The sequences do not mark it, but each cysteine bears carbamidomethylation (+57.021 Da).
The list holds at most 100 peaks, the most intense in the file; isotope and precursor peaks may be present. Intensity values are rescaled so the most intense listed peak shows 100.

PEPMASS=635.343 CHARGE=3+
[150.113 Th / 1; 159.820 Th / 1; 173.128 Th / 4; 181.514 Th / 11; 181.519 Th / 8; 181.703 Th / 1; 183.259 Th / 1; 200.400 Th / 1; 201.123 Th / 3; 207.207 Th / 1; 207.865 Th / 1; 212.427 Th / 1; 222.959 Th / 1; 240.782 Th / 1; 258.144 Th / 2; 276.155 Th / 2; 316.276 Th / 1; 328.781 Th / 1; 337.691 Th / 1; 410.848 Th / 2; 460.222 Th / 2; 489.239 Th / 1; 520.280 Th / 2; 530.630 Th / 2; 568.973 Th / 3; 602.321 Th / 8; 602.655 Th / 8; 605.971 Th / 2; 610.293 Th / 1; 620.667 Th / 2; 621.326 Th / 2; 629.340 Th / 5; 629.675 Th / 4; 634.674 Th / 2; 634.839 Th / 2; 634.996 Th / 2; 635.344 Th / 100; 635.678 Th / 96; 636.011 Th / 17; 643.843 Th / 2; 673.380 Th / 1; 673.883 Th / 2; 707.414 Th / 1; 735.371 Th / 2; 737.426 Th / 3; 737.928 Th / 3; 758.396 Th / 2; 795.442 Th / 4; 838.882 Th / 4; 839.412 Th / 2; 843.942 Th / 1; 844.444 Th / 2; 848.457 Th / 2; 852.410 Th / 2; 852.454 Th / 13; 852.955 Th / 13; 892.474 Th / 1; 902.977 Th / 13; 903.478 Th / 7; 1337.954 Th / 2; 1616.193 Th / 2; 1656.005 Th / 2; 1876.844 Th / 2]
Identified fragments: 276.16 [y2], 520.28 [y4], 621.33 [y5], 735.37 [y6], 848.46 [y7], 673.38 [y11^2], 737.43 [y12^2], 852.45 [y14^2], 902.98 [y15^2], 602.32 [y15^3], 201.12 [b2], 758.40 [b13^2], 258.14 [y2-H2O], 843.94 [y14-NH3^2], 173.13 [a2], 629.34 [p-H2O^3], 635.34 [p^3], 460.22 [internal LNTM], 602.66 [y15^3 iso1], 629.68 [p-H2O^3 iso1], 635.68 [p^3 iso1], 636.01 [p^3 iso2], 673.88 [y11^2 iso1], 737.93 [y12^2 iso1], 844.44 [y14-NH3^2 iso1], 852.96 [y14^2 iso1], 903.48 [y15^2 iso1]
Ranked matches: {"VTDDKDRLLLNTMLEK": 0.99}
Formula: C81H142N22O28S
Calculated monoisotopic mass: 1903.0085 Da
Share of listed intensity explained: 81%
Bonds covered: 10 of 15
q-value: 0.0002
Protein's organism: Chlamydomonas reinhardtii
Measured neutral mass: 1903.007 Da
Order taken from the database: D6-L9, E15-K16

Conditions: organism=Chlamydomonas reinhardtii. The sample: strain: CC-4422 (dhc1b-3, mt+); genotype: dhc1b-3 temperature-sensitive dynein-2 heavy chain mutant; material: cilia; treatment: 34 °C for 10 hours, in situ DSSO cross-linking; medium: Tris-acetate-phosphate (TAP); extract: DSSO cross-linked peptides, size exclusion chromatography fraction; fraction: SEC C4. Enzyme: trypsin. Measured on Orbitrap Eclipse.